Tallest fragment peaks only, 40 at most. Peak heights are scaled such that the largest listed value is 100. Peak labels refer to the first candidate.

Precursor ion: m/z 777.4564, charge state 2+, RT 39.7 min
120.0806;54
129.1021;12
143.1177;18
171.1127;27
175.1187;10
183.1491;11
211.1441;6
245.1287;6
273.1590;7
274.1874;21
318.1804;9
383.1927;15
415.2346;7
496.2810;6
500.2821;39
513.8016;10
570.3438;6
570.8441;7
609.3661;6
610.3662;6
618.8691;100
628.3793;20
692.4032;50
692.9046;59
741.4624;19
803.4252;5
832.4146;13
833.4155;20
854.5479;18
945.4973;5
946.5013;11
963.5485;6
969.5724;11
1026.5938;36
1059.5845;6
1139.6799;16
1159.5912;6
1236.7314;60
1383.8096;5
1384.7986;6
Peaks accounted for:
mz,ion
120.0806,immonium F
143.1177,a2
171.1127,b2
175.1187,y1
183.1491,internal PL-28
211.1441,internal PL
245.1287,internal FP
274.1874,y2
318.1804,b3
383.1927,internal PLGD
415.2346,b4
500.2821,y4
513.8016,y9^2
570.3438,y10^2
570.8441,y10^2 13C
610.3662,y5-18
618.8691,y11^2
628.3793,y5
692.4032,y12^2
692.9046,y12^2 13C
741.4624,y6
854.5479,y7
969.5724,y8
1026.5938,y9
1139.6799,y10
1236.7314,y11
1383.8096,y12
Ranked matches:
  AVFPLGDLLKPEVR	0.99
Elemental formula: C73H120N18O19; Calculated monoisotopic mass: 1552.8977 Da; Mass error: +0.3 ppm; Share of listed intensity explained: 86%; Bonds covered: 11 of 13; Protein's organism: Akkermansia muciniphila

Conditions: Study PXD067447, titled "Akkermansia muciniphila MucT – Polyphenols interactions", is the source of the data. Source species: Akkermansia muciniphila ATCC BAA-835. Experimental condition: strain: MucT (ATCC BAA-835); material: cells; medium: basal medium; treatment: vehicle control; time: 21 h. Digestion: trypsin. Mass spectrometer: Orbitrap Exploris 480. Fragmentation method: HCD.